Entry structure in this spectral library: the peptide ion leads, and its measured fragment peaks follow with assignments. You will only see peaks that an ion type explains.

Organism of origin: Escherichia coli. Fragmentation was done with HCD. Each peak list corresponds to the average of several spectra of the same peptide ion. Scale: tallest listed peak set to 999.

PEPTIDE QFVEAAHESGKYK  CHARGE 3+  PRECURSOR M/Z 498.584
m=101.0713 h=138 "a1"
m=102.0555 h=189 "imm(E)"
m=110.0716 h=727 "imm(H)"
m=120.0811 h=314 "imm(F)"
m=129.1024 h=999 "y1-H2O"
m=130.0864 h=303 "y1-NH3"
m=136.0758 h=415 "imm(Y)"
m=147.1130 h=446 "y1"
m=199.0718 h=155 "ES-H2O internal"
m=217.0827 h=186 "ES internal"
m=310.1766 h=229 "y2"
m=424.7171 h=323 "y7²⁺"
m=460.2342 h=160 "y8²⁺"
m=492.5808 h=572 "parent-H2O³⁺"
m=495.7532 h=356 "y9²⁺"
m=551.2694 h=388 "y10-H2O²⁺"
m=560.2746 h=455 "y10²⁺"
m=582.3247 h=211 "y5"
m=609.8103 h=310 "y11²⁺"
m=628.3109 h=185 "b6-H2O"
m=711.3678 h=227 "y6"
m=848.4227 h=119 "y7"
Match probability: 0.99

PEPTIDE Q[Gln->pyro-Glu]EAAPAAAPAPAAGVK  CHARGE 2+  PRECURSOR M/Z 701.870
m=129.1023 h=41 "y1-H2O"
m=130.0863 h=18 "y1-NH3"
m=147.1127 h=43 "y1"
m=241.0816 h=55 "b2"
m=284.1239 h=124 "a3"
m=297.1554 h=27 "PAAG internal"
m=303.2023 h=41 "y3"
m=312.1187 h=592 "b3"
m=355.1608 h=105 "a4"
m=355.7131 h=34 "y8²⁺"
m=374.2396 h=52 "y4"
m=383.1557 h=355 "b4"
m=396.2241 h=60 "PAAGV internal"
m=465.2455 h=35 "PAPAAG internal"
m=480.2082 h=146 "b5"
m=510.7952 h=210 "y12²⁺"
m=523.2506 h=30 "a6"
m=542.3294 h=354 "y6"
m=551.2451 h=174 "b6"
m=613.3668 h=48 "y7"
m=622.2817 h=60 "b7"
m=710.4188 h=999 "y8"
m=781.4557 h=386 "y9"
m=852.4929 h=376 "y10"
m=923.5303 h=132 "y11"
m=1020.5831 h=371 "y12"
Match probability: 0.99